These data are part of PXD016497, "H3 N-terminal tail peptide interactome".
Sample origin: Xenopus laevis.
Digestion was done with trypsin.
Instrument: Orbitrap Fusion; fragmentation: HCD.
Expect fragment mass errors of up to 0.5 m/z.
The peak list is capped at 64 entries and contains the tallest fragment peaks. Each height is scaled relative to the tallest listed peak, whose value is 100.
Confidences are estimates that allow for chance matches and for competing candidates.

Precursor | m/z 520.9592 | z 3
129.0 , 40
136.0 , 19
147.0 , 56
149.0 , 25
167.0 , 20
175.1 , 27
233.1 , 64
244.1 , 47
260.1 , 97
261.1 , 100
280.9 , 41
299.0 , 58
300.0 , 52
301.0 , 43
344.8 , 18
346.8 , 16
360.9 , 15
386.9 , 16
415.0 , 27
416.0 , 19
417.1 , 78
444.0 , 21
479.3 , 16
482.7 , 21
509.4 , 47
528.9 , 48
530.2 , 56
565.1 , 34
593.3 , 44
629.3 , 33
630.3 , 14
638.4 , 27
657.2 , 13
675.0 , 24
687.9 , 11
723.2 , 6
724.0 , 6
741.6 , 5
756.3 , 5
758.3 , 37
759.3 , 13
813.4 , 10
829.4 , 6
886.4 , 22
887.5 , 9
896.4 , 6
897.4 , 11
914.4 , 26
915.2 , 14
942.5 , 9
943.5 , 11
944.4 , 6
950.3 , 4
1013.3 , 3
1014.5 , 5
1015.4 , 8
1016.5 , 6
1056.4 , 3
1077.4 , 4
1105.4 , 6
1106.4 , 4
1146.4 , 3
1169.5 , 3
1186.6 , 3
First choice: EGVFLEKEVLLER, 0.99
PTMs: none | Monoisotopic mass: 1559.8559 Da | Intensity explained: 31% | Bonds covered: 10 of 12 | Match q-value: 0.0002 | Species: Xenopus laevis | Neutral mass: 1559.856 Da | Order not shown by the fragments: E1-G2, L11-E12
Peaks accounted for:
- 175.1: y1
- 415.0: b4-H2O
- 417.1: y3
- 444.0: y7++
- 530.2: y4
- 565.1: y9++
- 629.3: y5
- 630.3: y5 iso1
- 638.4: y10++
- 657.2: b6-H2O
- 687.9: y11++
- 758.3: y6
- 759.3: y6 iso1
- 886.4: y7
- 887.5: y7 iso1
- 914.4: b8-H2O
- 915.2: b8-H2O iso1
- 1013.3: b9-H2O
- 1014.5: b9-NH3
- 1015.4: y8
- 1016.5: y8 iso1